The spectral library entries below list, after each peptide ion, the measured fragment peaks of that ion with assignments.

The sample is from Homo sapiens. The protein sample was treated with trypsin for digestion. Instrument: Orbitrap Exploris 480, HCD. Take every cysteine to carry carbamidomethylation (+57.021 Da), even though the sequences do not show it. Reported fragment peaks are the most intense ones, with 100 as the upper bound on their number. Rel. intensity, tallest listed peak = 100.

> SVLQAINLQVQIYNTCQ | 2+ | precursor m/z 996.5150
110.071 21
117.468 10
120.081 10
130.051 17 y1-NH3
133.043 15 C(cam) immonium
133.061 25
136.076 31 Y immonium
141.101 9
147.077 30 y1
159.113 21 a2
187.108 25 b2
187.145 20
215.138 16
218.161 9
228.135 15 IN internal
242.150 42 LQ internal
262.086 33 TC internal
289.097 20 y2-H2O
290.081 14 y2-NH3
291.128 10
299.171 12 AIN internal
300.190 10 b3
307.108 100 y2
313.188 26 LQA internal
341.220 12 VLQ internal
347.228 12
356.191 10 NLQ internal
358.114 9
371.227 10
376.128 10 NTC internal
408.154 36 y3
428.250 16 b4
481.278 21 b5-H2O
499.291 36 b5
504.185 18 y4-H2O
505.173 18 y4-NH3
522.193 14 y4
547.945 12
612.376 20 b6
668.240 15 y5-NH3
668.370 11
685.264 21 y5
709.376 16 b7-NH3
726.410 11 b7
829.391 14
839.495 30 b8
968.497 11
972.525 11
1042.531 15
1997.592 11
Match confidence: confident, 99%

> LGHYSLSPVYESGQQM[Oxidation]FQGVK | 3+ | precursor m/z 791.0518
110.071 14 H immonium
115.087 4
120.081 6 F immonium
129.102 10 y1-H2O
130.087 19 y1-NH3
133.061 5
136.076 100 Y immonium
136.089 4
145.061 6 SG internal
147.113 36 y1
169.134 12 PV-CO internal
173.056 3
173.129 4
181.061 4
185.093 3 SP internal
186.088 6 GQ internal
193.051 4
197.128 8 PV internal
199.073 3
204.137 3
246.180 5 y2
265.119 7 YE-CO internal
266.150 4 SPV-H2O internal
272.160 4
273.121 5 SGQ internal
284.159 6 SPV internal
285.154 4 QGV internal
293.114 18 YE internal
301.131 4 HY internal
303.203 31 y3
308.172 16 b3
314.149 3
360.193 4 PVY internal
380.144 4 YES internal
404.219 3
414.233 10 y4-NH3
416.197 3
419.217 8 b8-H2O 2+
423.165 3
428.222 24 b8 2+
431.262 8 y4
443.244 6 a4
449.241 21
463.757 4
471.235 9 b4
477.758 5 b9 2+
482.237 4
489.235 6 PVYE internal
491.263 3
504.284 3
521.243 3
526.787 3
530.274 4 a5
540.264 8 b5-H2O
557.214 4
558.266 12 b5
559.279 6 b10 2+
563.267 3 y10 2+
578.327 18 y5
627.293 5
653.338 11 b6-H2O
661.367 11 y6-CH4SO
671.352 14 b6
725.362 14 y6
730.384 6 a7
740.371 35 b7-H2O
750.372 3
758.380 50 b7
772.417 4
773.361 4
789.424 7 y7-CH4SO
836.404 4 y7-NH3
853.425 15 y7
917.493 4
926.499 8
927.516 3
936.500 7 b9-H2O
954.503 53 b9
964.457 4 y8-NH3
974.500 12 y9-CH4SO
981.483 7 y8
1038.503 18 y9
1061.529 19
1064.503 4
1108.519 6 y10-NH3
1117.578 11 b10
1125.532 28 y10
1173.523 4
1190.569 8
1246.636 5
1247.618 6
1254.576 12 y11
1334.640 4
1353.656 5
1417.643 6 y12
Match confidence: confident, 99%